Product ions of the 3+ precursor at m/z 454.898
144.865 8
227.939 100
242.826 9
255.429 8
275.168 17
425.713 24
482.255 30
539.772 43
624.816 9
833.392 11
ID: NGLDLGEDARFR
How sure: fairly confident
Modified residues: none
Molecular formula: C57H91N19O20
Monoisotopic mass: 1361.6688 Da
Bonds covered: 5 of 11
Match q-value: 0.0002
Residues the ladder does not order: G2-L3, G6-D8, A9-R12
Assigned peaks:
- 275.168: y4++
- 425.713: y7++
- 482.255: y8++
- 539.772: y9++
- 624.816: y11++
- 833.392: y7-NH3

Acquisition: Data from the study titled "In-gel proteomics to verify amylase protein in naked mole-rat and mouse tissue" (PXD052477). The study's record names Mus musculus and Heterocephalus glaber. Sample details: extract: in-gel tryptic digest. Digest: trypsin. Spectra were acquired by HCD fragmentation; the instrument was Orbitrap Exploris 480.